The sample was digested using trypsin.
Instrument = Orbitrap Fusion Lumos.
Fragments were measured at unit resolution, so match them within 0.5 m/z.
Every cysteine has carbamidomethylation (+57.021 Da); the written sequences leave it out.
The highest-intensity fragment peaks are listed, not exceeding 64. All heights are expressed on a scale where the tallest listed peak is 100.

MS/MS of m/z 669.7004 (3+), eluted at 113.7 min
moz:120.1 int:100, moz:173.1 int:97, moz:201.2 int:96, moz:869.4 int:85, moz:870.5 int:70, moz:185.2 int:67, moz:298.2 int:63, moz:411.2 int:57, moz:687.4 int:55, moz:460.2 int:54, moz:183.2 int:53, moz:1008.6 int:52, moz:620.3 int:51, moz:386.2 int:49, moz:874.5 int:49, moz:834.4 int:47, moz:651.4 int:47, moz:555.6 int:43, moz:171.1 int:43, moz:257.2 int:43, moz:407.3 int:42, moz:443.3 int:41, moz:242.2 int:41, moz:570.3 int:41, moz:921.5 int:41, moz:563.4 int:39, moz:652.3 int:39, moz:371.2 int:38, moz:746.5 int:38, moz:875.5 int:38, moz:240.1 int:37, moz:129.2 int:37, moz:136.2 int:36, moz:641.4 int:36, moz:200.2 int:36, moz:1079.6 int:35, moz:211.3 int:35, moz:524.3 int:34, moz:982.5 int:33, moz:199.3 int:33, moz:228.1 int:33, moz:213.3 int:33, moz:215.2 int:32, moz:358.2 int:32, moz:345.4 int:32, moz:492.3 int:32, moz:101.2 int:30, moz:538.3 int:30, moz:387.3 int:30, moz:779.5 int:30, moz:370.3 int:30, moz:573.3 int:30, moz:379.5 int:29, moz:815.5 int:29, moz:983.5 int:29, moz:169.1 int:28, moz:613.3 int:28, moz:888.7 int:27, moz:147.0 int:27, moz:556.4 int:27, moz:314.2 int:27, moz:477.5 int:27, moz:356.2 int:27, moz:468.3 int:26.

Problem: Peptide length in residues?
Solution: 19 amino acid residues.

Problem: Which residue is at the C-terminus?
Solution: Arginine, i.e. R.

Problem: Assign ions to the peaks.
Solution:
y3: 345.4
y4: 460.2
y5: 573.3
y6: 687.4
y7: 834.4
y8: 921.5
y9: 1008.6
y10: 1079.6
b2: 201.2
b8: 815.5
a2: 173.1
imm. F: 120.1

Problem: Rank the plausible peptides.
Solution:
1. TVFPISLGLASSFNLDAVR [99%]

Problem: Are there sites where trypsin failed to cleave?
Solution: None were missed.

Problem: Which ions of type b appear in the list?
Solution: b2 and b8.